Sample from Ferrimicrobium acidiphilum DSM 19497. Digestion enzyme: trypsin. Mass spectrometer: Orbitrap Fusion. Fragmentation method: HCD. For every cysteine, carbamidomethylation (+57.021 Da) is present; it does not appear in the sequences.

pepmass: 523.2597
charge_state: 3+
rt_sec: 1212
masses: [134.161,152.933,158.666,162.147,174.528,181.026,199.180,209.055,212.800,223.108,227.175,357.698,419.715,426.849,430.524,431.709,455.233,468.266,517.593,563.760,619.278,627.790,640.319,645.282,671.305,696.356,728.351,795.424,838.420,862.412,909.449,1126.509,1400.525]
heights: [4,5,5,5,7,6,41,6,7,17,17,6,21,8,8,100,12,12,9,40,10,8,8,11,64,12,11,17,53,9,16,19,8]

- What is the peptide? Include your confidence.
  LLSQGCAPTGDHGVR (prob. 99%)

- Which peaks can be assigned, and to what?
  468.266 is y4, 640.319 is y6 +GD, 838.420 is y8 +PT, 419.715 is y8^2, 909.449 is y9 +A, 455.233 is y9^2, 1126.509 is y11 +GC, 563.760 is y11^2, 627.790 is y12^2 +Q, 671.305 is y13^2 +S, 227.175 is b2 +LL, 199.180 is a2, 517.593 is precursor-NH3^3